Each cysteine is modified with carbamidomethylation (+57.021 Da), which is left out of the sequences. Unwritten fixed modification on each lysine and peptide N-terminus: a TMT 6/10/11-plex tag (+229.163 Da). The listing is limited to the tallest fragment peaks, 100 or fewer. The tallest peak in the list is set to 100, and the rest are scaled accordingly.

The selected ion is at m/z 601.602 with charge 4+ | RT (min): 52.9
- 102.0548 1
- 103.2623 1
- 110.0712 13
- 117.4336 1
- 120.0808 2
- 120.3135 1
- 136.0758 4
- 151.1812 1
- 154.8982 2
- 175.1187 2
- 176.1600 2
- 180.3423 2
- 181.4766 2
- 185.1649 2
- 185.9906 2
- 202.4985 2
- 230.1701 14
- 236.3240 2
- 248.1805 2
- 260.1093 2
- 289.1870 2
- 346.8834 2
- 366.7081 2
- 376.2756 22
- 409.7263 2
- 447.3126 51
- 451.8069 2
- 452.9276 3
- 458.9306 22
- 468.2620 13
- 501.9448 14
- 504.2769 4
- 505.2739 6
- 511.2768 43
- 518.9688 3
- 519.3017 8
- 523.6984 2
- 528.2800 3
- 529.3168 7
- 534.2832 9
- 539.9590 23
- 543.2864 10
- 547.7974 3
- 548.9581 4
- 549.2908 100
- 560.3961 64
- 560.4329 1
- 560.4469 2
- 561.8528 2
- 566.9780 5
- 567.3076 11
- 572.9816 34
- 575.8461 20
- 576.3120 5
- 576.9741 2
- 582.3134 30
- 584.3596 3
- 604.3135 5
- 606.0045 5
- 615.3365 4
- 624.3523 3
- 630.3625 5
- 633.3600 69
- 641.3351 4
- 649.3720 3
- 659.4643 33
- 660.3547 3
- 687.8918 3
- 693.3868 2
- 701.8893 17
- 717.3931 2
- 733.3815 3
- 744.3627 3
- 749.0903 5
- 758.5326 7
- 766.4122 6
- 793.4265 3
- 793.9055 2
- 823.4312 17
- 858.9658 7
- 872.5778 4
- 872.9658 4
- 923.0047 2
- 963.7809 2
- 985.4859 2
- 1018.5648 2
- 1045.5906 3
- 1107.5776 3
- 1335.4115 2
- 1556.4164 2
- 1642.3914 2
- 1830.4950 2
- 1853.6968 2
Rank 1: LGETYKDHENVVIAK
Reliability: 99%
Other contenders: -
Elemental formula: C100[13C]12H182N23[15N]3O31
Calculated monoisotopic mass: 2402.3778 Da
Backbone bonds with an ion: 12 of 14
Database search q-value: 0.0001
Protein match: Protein disulfide-isomerase (P4HB, A0ABI7YP54)
Taxon: Felis catus
Measured neutral mass: 2402.379 Da
Labelled peaks:
E immonium: 102.0548
H immonium: 110.0712
Y immonium: 136.0758
intact tag: 230.1701
y1+: 376.2756
y2+: 447.3126
b8+++: 468.2620
b9+++: 511.2768
b3+: 529.3168
b10+++: 549.2908
y3+: 560.3961
b6++: 575.8461
b11+++: 582.3134
b12+++: 615.3365
b7-H2O++: 624.3523
b4+: 630.3625
b7++: 633.3600
y4+: 659.4643
b8++: 701.8893
y5+: 758.5326
b9++: 766.4122
b5+: 793.4265
b10++: 823.4312
y6+: 872.5778
b11++: 872.9658

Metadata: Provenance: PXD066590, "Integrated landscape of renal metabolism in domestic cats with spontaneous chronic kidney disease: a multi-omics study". Organism: Felis catus. Conditions of this sample: material: kidney medulla. Protease: trypsin. The instrument in this experiment was Orbitrap Fusion Lumos.